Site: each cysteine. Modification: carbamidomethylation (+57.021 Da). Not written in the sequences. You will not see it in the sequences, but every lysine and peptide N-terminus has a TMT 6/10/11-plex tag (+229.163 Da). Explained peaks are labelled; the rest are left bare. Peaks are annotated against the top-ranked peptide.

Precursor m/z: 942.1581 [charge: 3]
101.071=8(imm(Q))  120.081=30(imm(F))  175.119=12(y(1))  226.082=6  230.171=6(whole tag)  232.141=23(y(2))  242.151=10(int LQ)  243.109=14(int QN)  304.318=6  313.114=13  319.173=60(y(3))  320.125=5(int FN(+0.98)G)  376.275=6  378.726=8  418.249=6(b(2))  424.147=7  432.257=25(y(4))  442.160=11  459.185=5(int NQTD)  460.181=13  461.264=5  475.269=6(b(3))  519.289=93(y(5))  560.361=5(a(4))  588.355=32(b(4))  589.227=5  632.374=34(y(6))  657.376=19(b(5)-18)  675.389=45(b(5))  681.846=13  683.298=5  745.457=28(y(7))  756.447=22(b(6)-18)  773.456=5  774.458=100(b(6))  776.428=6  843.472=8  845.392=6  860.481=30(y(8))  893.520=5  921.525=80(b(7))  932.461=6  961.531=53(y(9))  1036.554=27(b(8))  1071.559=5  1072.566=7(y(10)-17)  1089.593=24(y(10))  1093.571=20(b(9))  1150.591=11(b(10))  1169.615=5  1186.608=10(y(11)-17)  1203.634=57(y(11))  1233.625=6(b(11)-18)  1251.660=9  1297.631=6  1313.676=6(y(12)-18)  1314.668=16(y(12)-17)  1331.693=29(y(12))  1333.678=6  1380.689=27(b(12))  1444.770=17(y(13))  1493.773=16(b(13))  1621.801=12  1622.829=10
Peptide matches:
  STGLSVFN(+0.98)GGTELQNQTDLLSLSGR: confident
Chemical formula: C117[13C]4H199N32[15N]O44
Monoisotopic mass: 2823.4453 Da
Error: +2.5 ppm
Backbone bonds with an ion: 22 of 24
Species: Rattus norvegicus
Precursor neutral mass: 2823.452 Da

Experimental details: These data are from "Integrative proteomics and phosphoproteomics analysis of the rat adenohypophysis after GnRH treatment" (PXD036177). Derived from Rattus norvegicus. Experimental condition: material: adenohypophysis; multiplexed conditions: negative control and GnRH (gonadorelin) treated. Protein cleavage by trypsin. Note that the data were acquired on Q Exactive HF with HCD fragmentation.